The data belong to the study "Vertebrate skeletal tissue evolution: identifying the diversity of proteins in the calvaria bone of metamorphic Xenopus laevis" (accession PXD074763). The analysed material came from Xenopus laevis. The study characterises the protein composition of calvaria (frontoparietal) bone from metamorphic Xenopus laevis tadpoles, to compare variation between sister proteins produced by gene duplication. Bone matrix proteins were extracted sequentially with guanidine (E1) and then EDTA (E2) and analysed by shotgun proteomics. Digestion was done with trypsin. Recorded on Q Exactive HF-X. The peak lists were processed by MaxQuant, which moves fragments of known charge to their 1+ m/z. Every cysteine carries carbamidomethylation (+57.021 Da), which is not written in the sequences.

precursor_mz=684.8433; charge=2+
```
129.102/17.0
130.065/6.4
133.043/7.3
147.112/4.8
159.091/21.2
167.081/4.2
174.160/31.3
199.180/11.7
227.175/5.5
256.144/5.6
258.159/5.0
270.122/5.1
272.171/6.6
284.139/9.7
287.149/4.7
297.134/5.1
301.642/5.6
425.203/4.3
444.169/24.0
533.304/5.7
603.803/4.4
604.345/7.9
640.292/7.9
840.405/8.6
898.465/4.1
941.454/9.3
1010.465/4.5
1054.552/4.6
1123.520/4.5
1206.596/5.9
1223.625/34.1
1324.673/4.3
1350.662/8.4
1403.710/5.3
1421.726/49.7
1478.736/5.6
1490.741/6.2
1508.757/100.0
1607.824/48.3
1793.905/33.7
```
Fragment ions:
y1 +K 147.112
y3 +YD 425.203
y5 +SQ 640.292
y7 +TV 840.405
y8 +T 941.454
y1-H2O 129.102
b2-H2O 297.134
a2 287.149
immonium W 159.091
Best candidate: QWLTTVSQYDK (prob. 0.90)
PTMs: none; Monoisotopic mass: 1367.6721 Da; Precursor mass error: -0.1 ppm; Bond coverage: 5 of 10; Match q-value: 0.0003; Measured neutral mass: 1367.672 Da